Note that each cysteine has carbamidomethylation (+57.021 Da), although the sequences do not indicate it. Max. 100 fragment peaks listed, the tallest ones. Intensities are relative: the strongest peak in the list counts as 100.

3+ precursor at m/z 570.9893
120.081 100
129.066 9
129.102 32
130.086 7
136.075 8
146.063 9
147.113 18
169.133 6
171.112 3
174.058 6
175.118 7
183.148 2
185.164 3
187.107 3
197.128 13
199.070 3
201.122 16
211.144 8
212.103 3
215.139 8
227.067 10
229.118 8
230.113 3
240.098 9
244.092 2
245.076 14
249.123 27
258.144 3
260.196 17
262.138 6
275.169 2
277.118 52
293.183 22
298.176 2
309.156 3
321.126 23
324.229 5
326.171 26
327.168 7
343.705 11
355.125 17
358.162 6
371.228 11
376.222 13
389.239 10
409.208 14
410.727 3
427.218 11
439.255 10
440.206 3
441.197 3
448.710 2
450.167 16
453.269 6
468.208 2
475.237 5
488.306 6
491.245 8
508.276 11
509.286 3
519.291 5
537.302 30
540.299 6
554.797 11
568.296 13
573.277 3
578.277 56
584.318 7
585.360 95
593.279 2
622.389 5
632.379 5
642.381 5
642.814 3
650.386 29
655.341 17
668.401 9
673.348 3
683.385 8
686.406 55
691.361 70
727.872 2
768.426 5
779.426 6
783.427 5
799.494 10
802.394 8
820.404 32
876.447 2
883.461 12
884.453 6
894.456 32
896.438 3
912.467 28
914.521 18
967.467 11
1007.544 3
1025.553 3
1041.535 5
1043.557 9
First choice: ESKPLIEDITPVEIK, probability 99%
Monoisotopic mass: 1709.9451 Da; Bonds covered: 9 of 14; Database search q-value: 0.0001; Organism: Nezara viridula
Peaks accounted for: y5 585.360 | y6 686.406 | y1-H2O 129.102 | b8-H2O 894.456 | b5-H2O 537.302 | b6-H2O 650.386 | b8 912.467 | int PVE 326.171 | y5 2+ 293.183 | y8 914.521 | y1 147.113 | y2 260.196 | int PLIED 568.296 | b10-H2O 2+ 554.797 | y6 2+ 343.705 | int DITP 427.218 | y3-H2O 371.228 | int PVEI 439.255 | y7 799.494 | y3 389.239 | b6 668.401 | y9 1043.557 | y1-NH3 130.086 | b3-H2O 327.168 | int PLIE 453.269 | b7-H2O 779.426 | y4 488.306 | int IED 358.162 | int PLI 324.229 | b2-H2O 199.070 | b9-H2O 1007.544 | b9 1025.553 | int TPV 298.176

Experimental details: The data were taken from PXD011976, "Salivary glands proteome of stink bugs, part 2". Sampled organism(s): Nezara viridula. Recorded for this sample: material: salivary glands; sex and stage: mature female; extract: soluble protein extract, trypsin digest. Digestion was done with trypsin. Measurements were performed with Q Exactive Plus as the instrument.